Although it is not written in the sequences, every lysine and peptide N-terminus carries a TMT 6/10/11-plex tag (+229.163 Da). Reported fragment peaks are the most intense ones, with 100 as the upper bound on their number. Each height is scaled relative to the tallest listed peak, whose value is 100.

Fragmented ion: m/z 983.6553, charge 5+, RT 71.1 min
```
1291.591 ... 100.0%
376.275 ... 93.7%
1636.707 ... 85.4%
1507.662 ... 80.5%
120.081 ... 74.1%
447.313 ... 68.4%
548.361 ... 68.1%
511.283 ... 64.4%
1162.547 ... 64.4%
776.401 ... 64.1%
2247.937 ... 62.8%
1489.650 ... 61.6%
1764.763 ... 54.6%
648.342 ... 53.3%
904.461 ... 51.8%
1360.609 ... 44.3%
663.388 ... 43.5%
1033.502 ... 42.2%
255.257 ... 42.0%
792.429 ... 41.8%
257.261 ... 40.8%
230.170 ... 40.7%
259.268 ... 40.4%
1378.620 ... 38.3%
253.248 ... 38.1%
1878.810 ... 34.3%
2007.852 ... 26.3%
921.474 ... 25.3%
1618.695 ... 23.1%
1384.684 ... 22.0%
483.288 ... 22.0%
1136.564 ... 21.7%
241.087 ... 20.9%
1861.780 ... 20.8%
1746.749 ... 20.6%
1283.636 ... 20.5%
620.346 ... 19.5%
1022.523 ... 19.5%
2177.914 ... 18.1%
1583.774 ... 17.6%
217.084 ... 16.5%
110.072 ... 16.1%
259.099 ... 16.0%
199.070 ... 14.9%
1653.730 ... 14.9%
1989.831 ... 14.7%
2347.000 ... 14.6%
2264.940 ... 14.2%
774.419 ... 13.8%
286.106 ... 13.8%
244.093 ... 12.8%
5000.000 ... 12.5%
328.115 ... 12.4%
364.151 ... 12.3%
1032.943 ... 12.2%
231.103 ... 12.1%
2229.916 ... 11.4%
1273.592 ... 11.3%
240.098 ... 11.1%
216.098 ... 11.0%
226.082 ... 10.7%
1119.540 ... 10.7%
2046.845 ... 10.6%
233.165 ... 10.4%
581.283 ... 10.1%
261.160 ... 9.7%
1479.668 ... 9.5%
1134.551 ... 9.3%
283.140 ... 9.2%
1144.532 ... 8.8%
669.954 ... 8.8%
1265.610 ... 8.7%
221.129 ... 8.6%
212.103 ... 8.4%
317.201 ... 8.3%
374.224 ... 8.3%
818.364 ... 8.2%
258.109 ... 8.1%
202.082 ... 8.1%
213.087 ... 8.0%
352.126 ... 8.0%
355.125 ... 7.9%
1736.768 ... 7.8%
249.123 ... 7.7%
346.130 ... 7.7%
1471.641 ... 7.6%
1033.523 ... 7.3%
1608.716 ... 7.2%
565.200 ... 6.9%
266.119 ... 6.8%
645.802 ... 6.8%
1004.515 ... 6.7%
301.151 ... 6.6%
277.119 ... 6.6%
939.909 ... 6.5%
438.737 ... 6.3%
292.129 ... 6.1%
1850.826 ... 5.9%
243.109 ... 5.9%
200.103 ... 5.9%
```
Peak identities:
376.275	y1
447.313	y2
548.361	y3
663.388	y4
792.429	y5
921.474	y6
1022.523	y7
1136.564	y8
1283.636	y9
1384.684	y10
1583.774	y12
317.201	b1
374.224	b2
511.283	b3
648.342	b4
776.401	b5
904.461	b6
581.283	b8++
645.802	b9++
818.364	b12++
2177.914	b17
1471.641	b25++
774.419	y5-H2O
1004.515	y7-H2O
1119.540	y8-NH3
1265.610	y9-H2O
1144.532	b8-NH3
1360.609	b10-NH3
1489.650	b11-NH3
1618.695	b12-NH3
1746.749	b13-NH3
1989.831	b15-NH3
2046.845	b16-NH3
2247.937	b18-NH3
2347.000	b19-NH3
483.288	a3
620.346	a4
199.070	int ES-H2O
200.103	int AQ
202.082	int NS
216.098	int NT
217.084	int ES
221.129	int TF-CO
226.082	int NE-H2O
233.165	int FL-CO
240.098	int QE-H2O
243.109	int QN
244.093	int NE
249.123	int TF
258.109	int QE
261.160	int FL
277.119	int EF
283.140	int NSV-H2O
292.129	int SGF
301.151	int NSV
364.151	int SEF
110.072	imm H
120.081	imm F
230.170	tag ion
ID: SGHHQQQEESEEQNEGNSVLSGFSSEFLAQTFNTEEDTAK
Estimated probability: 99%
Molecular formula: C201[13C]8H315N55[15N]2O80
Theoretical neutral mass: 4913.2542 Da
Explained intensity: 59%
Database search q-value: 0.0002
Taxon: Pisum sativum
Order taken from the database: Q7-E8, S10-E12, Q13-N17, S18-S25, E26-L28, A29-Q30

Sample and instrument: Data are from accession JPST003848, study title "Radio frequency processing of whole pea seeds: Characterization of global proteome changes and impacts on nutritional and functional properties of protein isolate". The sample derives from Lathyrus oleraceus subsp. oleraceus. The proteins had been digested by trypsin. MS used: Q Exactive.